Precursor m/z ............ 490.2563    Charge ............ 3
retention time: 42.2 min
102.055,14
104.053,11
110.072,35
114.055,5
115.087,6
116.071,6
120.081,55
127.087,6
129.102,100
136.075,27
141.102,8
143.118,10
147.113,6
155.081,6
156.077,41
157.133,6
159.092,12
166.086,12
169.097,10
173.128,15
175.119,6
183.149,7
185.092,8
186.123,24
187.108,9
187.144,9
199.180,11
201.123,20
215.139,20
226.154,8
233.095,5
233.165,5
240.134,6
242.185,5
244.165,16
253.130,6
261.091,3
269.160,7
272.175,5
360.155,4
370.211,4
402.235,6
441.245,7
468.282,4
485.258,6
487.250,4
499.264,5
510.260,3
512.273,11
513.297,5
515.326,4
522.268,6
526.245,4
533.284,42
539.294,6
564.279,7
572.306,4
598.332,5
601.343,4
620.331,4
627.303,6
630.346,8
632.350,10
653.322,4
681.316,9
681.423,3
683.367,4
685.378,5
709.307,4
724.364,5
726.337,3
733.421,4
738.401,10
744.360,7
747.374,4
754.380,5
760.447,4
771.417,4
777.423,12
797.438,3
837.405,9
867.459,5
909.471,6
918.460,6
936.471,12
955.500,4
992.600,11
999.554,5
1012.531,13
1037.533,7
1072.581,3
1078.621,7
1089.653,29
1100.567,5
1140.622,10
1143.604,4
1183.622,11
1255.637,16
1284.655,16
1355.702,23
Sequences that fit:
* NVERVPFDAATLH (prob. 0.99)
Mass error: +0.0 ppm
Share of listed intensity explained: 23%
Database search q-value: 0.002
Observed mass: 1467.747 Da
Annotated peaks:
ion	m/z
Imm-F	120.081
y1	156.077
Imm-H	110.072
a2	186.123
y11	1255.637
Imm-E	102.055
y5	512.273
y4	441.245
y2	269.160
y6	627.303
b5	598.332
b4	499.264
PFD internal	360.155
y3	370.211
Probably co-isolated: VDLKGPEVDISAPK (3+), giving y1 147.113, y2 244.165, y4 402.235, y6 630.346, y10 1012.531, y11 1140.622

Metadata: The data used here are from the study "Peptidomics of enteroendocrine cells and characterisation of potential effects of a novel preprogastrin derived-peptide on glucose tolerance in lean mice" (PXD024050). In terms of species, the sample is from Mus musculus. Peptidomics of mouse enteroendocrine cells (FACS-purified NeuroD1/YFP-positive cells), gastrointestinal tissue and primary intestinal culture supernatants to identify novel gut-derived peptides. Designs include regional comparison along the gut, basal versus forskolin/IBMX/glucose-stimulated secretion, and lean versus high fat diet-fed mice. Selected candidate peptides were then tested in vivo for effects on glucose tolerance. Sample preparation did not include digestion with a protease. Instrument for these spectra: Q Exactive.